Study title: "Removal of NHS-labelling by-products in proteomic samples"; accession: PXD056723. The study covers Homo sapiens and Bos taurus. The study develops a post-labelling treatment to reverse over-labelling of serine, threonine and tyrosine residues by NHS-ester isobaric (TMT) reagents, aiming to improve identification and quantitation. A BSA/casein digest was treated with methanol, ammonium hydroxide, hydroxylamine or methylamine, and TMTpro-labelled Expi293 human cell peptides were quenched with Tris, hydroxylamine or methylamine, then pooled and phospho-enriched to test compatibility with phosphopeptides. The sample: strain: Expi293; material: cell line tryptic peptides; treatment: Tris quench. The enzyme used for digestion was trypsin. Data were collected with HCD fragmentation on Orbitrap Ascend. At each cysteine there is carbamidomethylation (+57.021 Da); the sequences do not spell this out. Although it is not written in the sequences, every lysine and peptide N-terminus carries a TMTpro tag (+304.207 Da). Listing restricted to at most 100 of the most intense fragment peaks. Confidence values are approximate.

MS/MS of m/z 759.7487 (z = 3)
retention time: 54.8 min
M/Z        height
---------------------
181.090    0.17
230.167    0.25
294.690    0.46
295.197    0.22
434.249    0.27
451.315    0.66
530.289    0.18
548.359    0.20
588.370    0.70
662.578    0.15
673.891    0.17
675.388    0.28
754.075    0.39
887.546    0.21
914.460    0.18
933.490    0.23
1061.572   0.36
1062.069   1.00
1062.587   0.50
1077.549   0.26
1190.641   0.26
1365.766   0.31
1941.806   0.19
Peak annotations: 451.315 y1 +K | 588.370 y2 +H | 294.690 y2(2+) | 434.249 b1 +E | 675.388 b3 +LQ | 933.490 b5 +EE | 1077.549 b7 +SG | 1190.641 b8 +L | 754.075 p-NH3(3+)
Shortlist: {"ELQEESGLTVDALHK": 0.99}
Elemental formula: C87[13C]14H167N21[15N]4O33
Monoisotopic mass: 2276.2509 Da
Precursor error: -11.7 ppm
Cleavages seen: 7 of 14
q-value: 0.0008